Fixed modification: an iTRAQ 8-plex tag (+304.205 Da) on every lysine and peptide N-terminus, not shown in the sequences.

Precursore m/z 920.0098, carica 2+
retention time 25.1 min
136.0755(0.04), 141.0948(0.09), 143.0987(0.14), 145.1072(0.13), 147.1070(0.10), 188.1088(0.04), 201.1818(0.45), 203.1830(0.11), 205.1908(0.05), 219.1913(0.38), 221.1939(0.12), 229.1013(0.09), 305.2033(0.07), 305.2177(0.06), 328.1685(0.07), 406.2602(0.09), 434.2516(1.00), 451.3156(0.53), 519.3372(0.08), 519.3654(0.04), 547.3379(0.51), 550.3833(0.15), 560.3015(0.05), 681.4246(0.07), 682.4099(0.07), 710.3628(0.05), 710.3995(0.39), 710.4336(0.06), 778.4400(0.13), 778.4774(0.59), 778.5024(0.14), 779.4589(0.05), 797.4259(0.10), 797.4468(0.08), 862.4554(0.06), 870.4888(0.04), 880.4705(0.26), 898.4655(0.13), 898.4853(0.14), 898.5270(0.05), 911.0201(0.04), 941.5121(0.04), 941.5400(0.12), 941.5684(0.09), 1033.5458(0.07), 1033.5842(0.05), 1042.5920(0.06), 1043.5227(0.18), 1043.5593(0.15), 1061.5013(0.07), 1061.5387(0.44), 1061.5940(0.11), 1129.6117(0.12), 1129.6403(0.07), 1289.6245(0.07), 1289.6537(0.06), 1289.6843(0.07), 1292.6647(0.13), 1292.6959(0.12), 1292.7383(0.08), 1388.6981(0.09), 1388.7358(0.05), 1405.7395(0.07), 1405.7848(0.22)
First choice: EIYSTYPMVK
Estimated confidence: very strong
Modifications: only the fixed ones
Theoretical neutral mass: 1838.0109 Da
Precursor mass error: -3.2 ppm
Explained intensity: 59%
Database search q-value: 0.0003
Taxon: Thermococcus eurythermalis
What each peak is:
136.0755  imm(Y)
229.1013  int PM
328.1685  int PMV
406.2602  a1
434.2516  b1
451.3156  y1
519.3372  a2
547.3379  b2
550.3833  y2
681.4246  y3
682.4099  a3
710.3995  b3
778.4774  y4
797.4259  b4
870.4888  a5
880.4705  b5-H2O
898.4853  b5
941.5400  y5
1033.5458  a6
1042.5920  y6
1043.5227  b6-H2O
1061.5387  b6
1129.6117  y7
1289.6245  b8
1292.6959  y8
1388.6981  b9
1388.7358  y9-NH3

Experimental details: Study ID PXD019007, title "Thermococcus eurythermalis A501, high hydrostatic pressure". Source species: Thermococcus eurythermalis. The sample: strain: A501; material: cells; medium: Thermococcales rich medium; genome: CP008887-CP008888. Proteins were digested with trypsin. Which instrument? TripleTOF 5600.